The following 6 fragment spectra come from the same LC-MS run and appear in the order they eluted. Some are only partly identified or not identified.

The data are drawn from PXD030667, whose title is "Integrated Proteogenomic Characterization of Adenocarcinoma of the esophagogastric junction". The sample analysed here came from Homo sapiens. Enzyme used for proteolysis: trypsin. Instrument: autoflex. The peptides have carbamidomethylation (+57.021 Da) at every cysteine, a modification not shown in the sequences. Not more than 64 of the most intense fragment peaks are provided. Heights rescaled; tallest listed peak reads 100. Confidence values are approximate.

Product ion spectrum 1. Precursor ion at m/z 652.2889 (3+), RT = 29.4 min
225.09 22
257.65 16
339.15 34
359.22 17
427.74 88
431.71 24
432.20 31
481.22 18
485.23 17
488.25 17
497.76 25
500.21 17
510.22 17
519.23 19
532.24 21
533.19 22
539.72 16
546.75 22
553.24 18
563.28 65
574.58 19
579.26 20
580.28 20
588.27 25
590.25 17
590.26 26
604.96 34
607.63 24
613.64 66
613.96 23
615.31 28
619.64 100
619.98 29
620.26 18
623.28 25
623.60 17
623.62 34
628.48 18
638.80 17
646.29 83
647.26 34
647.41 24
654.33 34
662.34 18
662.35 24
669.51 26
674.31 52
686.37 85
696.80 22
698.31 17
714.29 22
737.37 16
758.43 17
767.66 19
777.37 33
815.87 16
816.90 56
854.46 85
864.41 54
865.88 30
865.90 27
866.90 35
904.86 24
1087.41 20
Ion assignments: 563.28 y(6); 662.35 y(7); 777.37 y(8); 864.41 y(9); 865.90 y(16)(2+); 623.28 y(17)(3+); 225.09 b(2); 647.26 b(11)(2+); 696.80 b(12)(2+); 816.90 y(16)-H3PO4(2+); 619.64 precursor-H3PO4(3+); 646.29 precursor-H2O(3+); 623.62 y(17)(3+) iso1
Putative peptide: SHTS[+79.9663]LKDELSDVSQGGSK
Chance of being right: 55%
Alternative assignments: SHT[+79.9663]SLKDELSDVSQGGSK, 30%

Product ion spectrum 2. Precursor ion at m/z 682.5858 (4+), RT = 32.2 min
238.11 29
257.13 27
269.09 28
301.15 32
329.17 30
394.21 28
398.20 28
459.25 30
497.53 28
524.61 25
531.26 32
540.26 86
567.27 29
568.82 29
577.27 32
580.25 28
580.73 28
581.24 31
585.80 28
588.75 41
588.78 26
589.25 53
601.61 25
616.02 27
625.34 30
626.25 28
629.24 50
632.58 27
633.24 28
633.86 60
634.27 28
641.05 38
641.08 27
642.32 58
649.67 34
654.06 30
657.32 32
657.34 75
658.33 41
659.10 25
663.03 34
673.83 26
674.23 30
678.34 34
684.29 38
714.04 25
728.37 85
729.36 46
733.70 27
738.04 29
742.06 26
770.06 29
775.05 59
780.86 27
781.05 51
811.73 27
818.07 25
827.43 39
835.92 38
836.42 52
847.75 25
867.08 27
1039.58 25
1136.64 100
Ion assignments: 657.34 y(6); 329.17 y(6)(2+); 728.37 y(7); 827.43 y(8); 1039.58 y(10); 1136.64 y(11); 568.82 y(11)(2+); 738.04 y(21)(3+); 657.32 b(13)(2+); 678.34 precursor-NH3(4+); 301.15 TAQ internal; 398.20 DGKP internal
Putative peptide: STAQQELDGKPASPT[+79.9663]PVIVASHTANK
Chance of being right: 45%
Alternative assignments: STAQQELDGKPAS[+79.9663]PTPVIVASHTANK, 25%; S[+79.9663]TAQQELDGKPASPTPVIVASHTANK, 10%; ST[+79.9663]AQQELDGKPASPTPVIVASHTANK, 5%

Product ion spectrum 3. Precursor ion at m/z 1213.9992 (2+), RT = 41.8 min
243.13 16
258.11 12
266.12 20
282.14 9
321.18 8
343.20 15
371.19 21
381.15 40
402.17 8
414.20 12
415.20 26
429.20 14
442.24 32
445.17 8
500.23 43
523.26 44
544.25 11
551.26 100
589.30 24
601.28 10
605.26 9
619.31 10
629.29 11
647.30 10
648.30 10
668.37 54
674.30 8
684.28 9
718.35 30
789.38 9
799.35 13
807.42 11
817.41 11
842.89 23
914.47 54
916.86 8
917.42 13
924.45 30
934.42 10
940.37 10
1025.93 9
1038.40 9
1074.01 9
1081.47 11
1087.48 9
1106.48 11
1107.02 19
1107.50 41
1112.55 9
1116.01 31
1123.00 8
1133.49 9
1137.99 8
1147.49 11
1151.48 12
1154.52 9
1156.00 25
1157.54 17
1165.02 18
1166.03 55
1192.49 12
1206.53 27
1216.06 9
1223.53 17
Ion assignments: 321.18 y(3); 668.37 y(6); 1106.48 y(10); 266.12 b(2); 381.15 b(3); 551.26 b(5); 648.30 b(6); 924.45 b(8); 1154.52 b(10); 1223.53 b(11)-H3PO4; 523.26 a(5); 1165.02 precursor-H3PO4(2+); 414.20 QDGL internal
Putative peptide: HQDGLPYIDDS[+79.9663]PSSS[+79.9663]PHLSSK
Chance of being right: 65%
Alternative assignments: HQDGLPYIDDS[+79.9663]PS[+79.9663]SSPHLSSK, 15%; HQDGLPYIDDS[+79.9663]PSS[+79.9663]SPHLSSK, 5%

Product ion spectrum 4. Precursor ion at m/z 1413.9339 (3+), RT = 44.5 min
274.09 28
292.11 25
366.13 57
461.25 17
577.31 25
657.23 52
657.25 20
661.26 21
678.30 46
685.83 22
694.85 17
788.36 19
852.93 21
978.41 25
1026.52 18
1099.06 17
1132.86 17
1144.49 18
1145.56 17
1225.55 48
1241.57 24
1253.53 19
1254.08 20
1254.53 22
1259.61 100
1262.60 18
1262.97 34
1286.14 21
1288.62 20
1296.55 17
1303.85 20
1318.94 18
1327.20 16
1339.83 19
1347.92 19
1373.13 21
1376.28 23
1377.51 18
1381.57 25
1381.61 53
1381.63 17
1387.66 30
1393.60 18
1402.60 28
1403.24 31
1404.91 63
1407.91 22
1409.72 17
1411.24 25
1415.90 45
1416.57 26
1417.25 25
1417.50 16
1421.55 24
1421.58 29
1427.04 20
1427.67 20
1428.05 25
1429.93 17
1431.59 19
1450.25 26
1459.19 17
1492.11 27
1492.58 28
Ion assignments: 577.31 y(4); 1259.61 y(10); 1387.66 y(11); 678.30 b(6); 978.41 b(9); 1253.53 b(11); 1377.51 b(24)(2+); 1427.04 b(25)(2+); 1225.55 a(11); 1407.91 precursor-H2O(3+); 1254.53 b(11) iso1
Putative peptide: YGTELNQGDM[+15.9949]KPPSY[+79.9663]DSDEGNETEVQPQQNSQLMWK
Chance of being right: 30%
Alternative assignments: YGTELNQGDM[+15.9949]KPPS[+79.9663]YDSDEGNETEVQPQQNSQLMWK, 10%; YGTELNQGDM[+15.9949]KPPSYDS[+79.9663]DEGNETEVQPQQNSQLMWK, 10%; YGTELNQGDM[+15.9949]KPPSYDSDEGNET[+79.9663]EVQPQQNSQLMWK, 5%

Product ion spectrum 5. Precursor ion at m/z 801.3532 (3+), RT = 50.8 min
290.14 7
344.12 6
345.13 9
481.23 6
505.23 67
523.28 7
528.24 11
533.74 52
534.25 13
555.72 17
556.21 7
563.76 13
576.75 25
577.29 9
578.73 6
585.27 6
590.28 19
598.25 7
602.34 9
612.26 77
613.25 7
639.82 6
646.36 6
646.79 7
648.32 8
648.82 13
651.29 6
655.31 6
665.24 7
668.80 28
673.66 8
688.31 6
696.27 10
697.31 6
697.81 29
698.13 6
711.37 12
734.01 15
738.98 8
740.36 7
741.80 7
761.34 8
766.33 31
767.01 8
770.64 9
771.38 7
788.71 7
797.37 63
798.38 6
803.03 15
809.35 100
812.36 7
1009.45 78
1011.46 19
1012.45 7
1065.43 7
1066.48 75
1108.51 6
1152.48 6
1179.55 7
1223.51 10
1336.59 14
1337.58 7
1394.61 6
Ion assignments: 577.29 y(5); 740.36 y(6); 797.37 y(7); 1009.45 y(9); 505.23 y(9)(2+); 1066.48 y(10); 533.74 y(10)(2+); 1179.55 y(11); 590.28 y(11)(2+); 696.27 b(6); 809.35 b(7); 1152.48 b(10); 576.75 b(10)(2+); 1223.51 b(11); 612.26 b(11)(2+); 1336.59 b(12); 668.80 b(12)(2+); 697.31 b(13)(2+); 711.37 b(7)-H3PO4; 648.32 b(13)-H3PO4(2+); 688.31 b(13)-H2O(2+); 585.27 PMDALG internal
Putative peptide: TGS[+79.9663]RDVIPMDALGPDGYSTVDR
Chance of being right: 65%
Alternative assignments: T[+79.9663]GSRDVIPMDALGPDGYSTVDR, 25%

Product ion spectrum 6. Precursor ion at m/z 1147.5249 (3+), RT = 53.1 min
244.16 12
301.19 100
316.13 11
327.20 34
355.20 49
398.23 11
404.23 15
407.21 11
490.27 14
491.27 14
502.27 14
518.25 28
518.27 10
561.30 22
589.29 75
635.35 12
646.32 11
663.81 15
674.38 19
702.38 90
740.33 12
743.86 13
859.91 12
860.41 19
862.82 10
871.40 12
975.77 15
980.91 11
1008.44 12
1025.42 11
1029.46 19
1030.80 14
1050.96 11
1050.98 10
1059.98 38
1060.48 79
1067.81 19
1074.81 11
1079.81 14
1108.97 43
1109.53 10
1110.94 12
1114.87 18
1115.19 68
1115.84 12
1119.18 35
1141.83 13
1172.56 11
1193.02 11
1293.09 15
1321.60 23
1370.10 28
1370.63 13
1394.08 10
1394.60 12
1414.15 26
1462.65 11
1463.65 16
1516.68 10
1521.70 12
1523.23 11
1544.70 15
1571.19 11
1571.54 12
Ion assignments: 301.19 y(3); 1050.98 y(18)(2+); 1370.10 y(23)(2+); 355.20 b(4); 518.27 b(5); 589.29 b(6); 702.38 b(7); 407.21 y(8)-H3PO4(2+); 1521.70 b(27)-H3PO4(2+); 490.27 a(5); 561.30 a(6); 674.38 a(7); 1114.87 precursor-H3PO4(3+); 1141.83 precursor-NH3(3+); 502.27 PGLYA internal
Putative peptide: SPGLYAIGYEECIERPLSPHMEQS[+79.9663]SLDPGK
Chance of being right: 20%
Alternative assignments: SPGLYAIGYEECIERPLSPHMEQSS[+79.9663]LDPGK, 20%; SPGLYAIGYEECIERPLS[+79.9663]PHMEQSSLDPGK, 20%